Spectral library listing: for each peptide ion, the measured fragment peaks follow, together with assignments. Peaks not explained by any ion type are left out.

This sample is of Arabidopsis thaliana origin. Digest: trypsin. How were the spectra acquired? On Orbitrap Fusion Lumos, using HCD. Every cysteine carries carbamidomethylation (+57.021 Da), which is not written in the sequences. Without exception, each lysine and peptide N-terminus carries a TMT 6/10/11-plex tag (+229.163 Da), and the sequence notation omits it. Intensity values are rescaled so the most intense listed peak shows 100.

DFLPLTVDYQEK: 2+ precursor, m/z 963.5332
(120.081, 16%) = immonium F
(136.076, 14%) = immonium Y
(183.149, 8%) = int. LP-CO
(211.144, 7%) = int. LP
(230.170, 100%) = cleaved tag
(312.193, 6%) = int. PLT
(345.198, 71%) = b1+
(376.277, 83%) = y1+
(464.272, 32%) = a2+
(492.267, 98%) = b2+
(505.319, 22%) = y2+
(526.289, 9%) = int. PLTVD
(577.357, 40%) = a3+
(605.351, 96%) = b3+
(633.379, 12%) = y3+
(702.404, 11%) = b4+
(796.443, 46%) = y4+
(815.490, 11%) = b5+
(894.440, 5%) = y5-NH3+
(898.524, 4%) = b6-H2O+
(911.471, 17%) = y5+
(916.537, 9%) = b6+
(954.533, 7%) = precursor-H2O++
(1010.537, 13%) = y6+
(1093.571, 7%) = y7-H2O+
(1111.588, 14%) = y7+
(1130.631, 13%) = b8+
(1224.670, 11%) = y8+
(1321.722, 48%) = y9+
(1322.724, 52%) = y9+ 13C
Probability correct: 99%

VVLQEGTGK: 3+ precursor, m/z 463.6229
(141.066, 5%) = int. GT-H2O
(159.077, 9%) = int. GT
(230.171, 40%) = cleaved tag
(258.109, 4%) = int. QE
(287.182, 16%) = y4-H2O++
(301.244, 9%) = a1+
(329.239, 31%) = b1+
(376.276, 50%) = y1+
(400.312, 7%) = a2+
(428.308, 100%) = b2+
(433.298, 50%) = y2+
(513.396, 6%) = a3+
(534.345, 16%) = y3+
(541.391, 70%) = b3+
(573.350, 23%) = y4-H2O+
(591.366, 25%) = y4+
(641.454, 6%) = a4+
(669.449, 27%) = b4+
(702.398, 18%) = y5-H2O+
(720.408, 8%) = y5+
(798.492, 5%) = b5+
(855.514, 4%) = b6+
Probability correct: 99%

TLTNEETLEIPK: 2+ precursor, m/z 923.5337
(230.170, 29%) = cleaved tag
(303.223, 4%) = a1+
(331.218, 16%) = b1+
(344.182, 2%) = int. ETL
(376.276, 11%) = y1+
(416.307, 4%) = a2+
(444.302, 12%) = b2+
(473.329, 100%) = y2+
(474.184, 2%) = int. TNEE
(517.354, 2%) = a3+
(545.351, 9%) = b3+
(568.400, 1%) = y3-H2O+
(586.413, 13%) = y3+
(659.393, 7%) = b4+
(697.442, 1%) = y4-H2O+
(715.458, 7%) = y4+
(760.442, 5%) = a5+
(788.437, 12%) = b5+
(828.542, 5%) = y5+
(889.483, 3%) = a6+
(914.526, 11%) = precursor-H2O++
(917.480, 16%) = b6+
(929.589, 6%) = y6+
(990.535, 2%) = a7+
(1000.518, 5%) = b7-H2O+
(1018.528, 19%) = b7+
(1058.634, 5%) = y7+
(1113.603, 5%) = b8-H2O+
(1131.612, 14%) = b8+
(1187.675, 3%) = y8+
(1232.658, 4%) = a9+
(1242.640, 3%) = b9-H2O+
(1243.633, 4%) = b9-NH3+
(1260.654, 57%) = b9+
(1301.720, 2%) = y9+
(1355.728, 2%) = b10-H2O+
(1356.713, 2%) = b10-NH3+
(1373.738, 23%) = b10+
(1402.759, 3%) = y10+
(1515.844, 2%) = y11+
Probability correct: 99%

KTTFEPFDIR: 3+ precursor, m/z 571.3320
(120.081, 6%) = immonium F
(158.093, 2%) = y1-NH3+
(175.119, 16%) = y1+
(201.123, 1%) = int. DI-CO
(229.118, 1%) = int. DI
(230.170, 13%) = cleaved tag
(271.176, 5%) = y2-NH3+
(288.203, 100%) = y2+
(294.218, 2%) = b1++
(344.742, 3%) = b2++
(360.156, 8%) = int. PFD
(395.267, 6%) = b3++
(468.801, 7%) = b4++
(533.323, 31%) = b5++
(565.332, 3%) = precursor-H2O+++
(581.849, 8%) = b6++
(587.429, 2%) = b1+
(647.353, 8%) = y5+
(655.384, 4%) = b7++
(703.892, 2%) = b8-H2O++
(712.898, 98%) = b8++
(923.462, 1%) = y7+
(936.597, 2%) = b4+
(1024.515, 2%) = y8+
(1037.646, 2%) = a5+
(1065.639, 8%) = b5+
(1125.564, 2%) = y9+
Probability correct: 99%

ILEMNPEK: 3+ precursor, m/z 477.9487
(199.108, 7%) = int. PE-CO
(227.103, 4%) = int. PE
(230.170, 26%) = cleaved tag
(246.091, 5%) = int. MN
(292.684, 10%) = y3-H2O++
(301.689, 42%) = y3++
(315.259, 10%) = a1+
(343.255, 27%) = b1+
(376.276, 52%) = y1+
(428.343, 3%) = a2+
(456.339, 29%) = b2+
(472.273, 2%) = precursor-NH3+++
(487.308, 21%) = y2-H2O+
(505.319, 49%) = y2+
(557.387, 12%) = a3+
(585.381, 100%) = b3+
(602.371, 64%) = y3+
(688.426, 6%) = a4+
(698.413, 4%) = b4-H2O+
(716.421, 31%) = b4+
(802.470, 8%) = a5+
(813.437, 6%) = b5-NH3+
(830.465, 16%) = b5+
(909.500, 6%) = b6-H2O+
(910.501, 6%) = b6-H2O+ 13C
Probability correct: 99%

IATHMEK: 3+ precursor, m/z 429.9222
(110.071, 100%) = immonium H
(230.170, 59%) = cleaved tag
(315.260, 8%) = a1+
(317.697, 3%) = b4-H2O++
(326.703, 15%) = b4++
(343.255, 17%) = b1+
(376.276, 36%) = y1+
(386.297, 3%) = a2+
(387.213, 9%) = y4++
(414.292, 39%) = b2+
(456.745, 2%) = b6++
(487.308, 7%) = y2-H2O+
(487.345, 10%) = a3+
(497.329, 22%) = b3-H2O+
(505.319, 54%) = y2+
(515.339, 73%) = b3+
(618.346, 2%) = y3-H2O+
(624.403, 5%) = a4+
(636.359, 55%) = y3+
(652.398, 11%) = b4+
(773.419, 4%) = y4+
Probability correct: 99%